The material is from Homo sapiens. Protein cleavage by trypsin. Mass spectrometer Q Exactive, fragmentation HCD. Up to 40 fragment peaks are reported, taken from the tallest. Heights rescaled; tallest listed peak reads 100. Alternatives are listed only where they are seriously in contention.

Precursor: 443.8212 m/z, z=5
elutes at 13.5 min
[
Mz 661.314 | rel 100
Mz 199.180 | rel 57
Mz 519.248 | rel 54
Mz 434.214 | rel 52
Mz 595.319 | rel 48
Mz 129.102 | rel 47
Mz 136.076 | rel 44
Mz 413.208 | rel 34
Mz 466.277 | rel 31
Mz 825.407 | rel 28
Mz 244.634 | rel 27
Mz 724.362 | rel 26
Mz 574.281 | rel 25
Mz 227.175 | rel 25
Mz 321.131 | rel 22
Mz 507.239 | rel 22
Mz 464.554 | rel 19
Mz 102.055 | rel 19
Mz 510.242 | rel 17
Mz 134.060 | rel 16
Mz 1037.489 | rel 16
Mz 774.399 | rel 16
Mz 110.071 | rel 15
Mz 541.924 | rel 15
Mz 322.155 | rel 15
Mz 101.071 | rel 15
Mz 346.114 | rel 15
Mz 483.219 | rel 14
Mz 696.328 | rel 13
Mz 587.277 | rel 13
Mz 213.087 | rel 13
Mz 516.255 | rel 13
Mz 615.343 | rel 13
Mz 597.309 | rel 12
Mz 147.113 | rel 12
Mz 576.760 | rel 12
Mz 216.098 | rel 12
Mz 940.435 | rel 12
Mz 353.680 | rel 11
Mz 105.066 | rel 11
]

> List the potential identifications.
NQHLVSQQKDPDTEEYRK 0.99

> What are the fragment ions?
Imm-Q	101.071
Imm-E	102.055
Imm-H	110.071
y1-H2O	129.102
Imm-Y	136.076
y1	147.113
y5-H2O 2+	353.680
y6 2+	413.208
y3	466.277
y8-H2O 2+	510.242
y8 2+	519.248
y13 3+	541.924
y9 2+	576.760
y4	595.319
y11-NH3 2+	696.328
y5	724.362
y6	825.407
y7	940.435
y8	1037.489

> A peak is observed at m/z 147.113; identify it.
At m/z 147.113 the ion is y1, which denotes the last residue (K), charge 1+.